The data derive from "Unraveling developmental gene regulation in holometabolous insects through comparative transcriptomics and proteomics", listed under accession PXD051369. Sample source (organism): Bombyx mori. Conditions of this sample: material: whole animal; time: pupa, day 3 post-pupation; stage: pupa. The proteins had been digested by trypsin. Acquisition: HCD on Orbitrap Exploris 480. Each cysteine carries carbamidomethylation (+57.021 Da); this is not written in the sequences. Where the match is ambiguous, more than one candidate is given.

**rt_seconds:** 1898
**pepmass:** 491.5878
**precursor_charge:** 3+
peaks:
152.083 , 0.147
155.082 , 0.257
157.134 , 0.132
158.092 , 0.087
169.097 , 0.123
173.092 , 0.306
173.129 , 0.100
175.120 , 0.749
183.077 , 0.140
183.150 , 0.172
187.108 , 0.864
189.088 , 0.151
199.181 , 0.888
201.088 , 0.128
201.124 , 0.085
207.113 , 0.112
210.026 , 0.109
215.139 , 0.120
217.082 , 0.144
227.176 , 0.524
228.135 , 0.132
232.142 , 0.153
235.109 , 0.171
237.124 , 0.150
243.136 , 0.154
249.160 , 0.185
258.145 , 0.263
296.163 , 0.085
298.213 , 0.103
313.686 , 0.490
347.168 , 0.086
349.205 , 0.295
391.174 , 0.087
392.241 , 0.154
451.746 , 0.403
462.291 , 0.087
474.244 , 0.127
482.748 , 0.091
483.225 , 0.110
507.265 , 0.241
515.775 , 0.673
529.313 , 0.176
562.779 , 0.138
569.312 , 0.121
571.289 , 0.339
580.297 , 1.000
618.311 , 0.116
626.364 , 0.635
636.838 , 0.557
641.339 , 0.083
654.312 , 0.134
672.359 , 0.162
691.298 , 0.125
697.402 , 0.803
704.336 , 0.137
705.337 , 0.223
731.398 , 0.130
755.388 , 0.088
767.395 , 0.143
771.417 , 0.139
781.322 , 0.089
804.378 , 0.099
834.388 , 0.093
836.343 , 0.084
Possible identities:
* EALEQSRQNIER	firm, 99%
Modified residues: none | Elemental formula: C59H101N21O23 | Theoretical neutral mass: 1471.7379 Da | Mass error: +2.5 ppm | Share of listed intensity explained: 33% | Cleavages seen: 6 of 11 | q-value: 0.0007 | Order not fixed by the main ion series: S6-E11
Labelled peaks:
y1-NH3 158.092
a2 173.092
y1 175.120
b2-H2O 183.077
b2 201.088
b3-H2O 296.163
y7^2 451.746
y8-NH3^2 507.265
y8^2 515.775
y9-H2O^2 571.289
y9^2 580.297
y10^2 636.838
y5-H2O 641.339
y11^2 672.359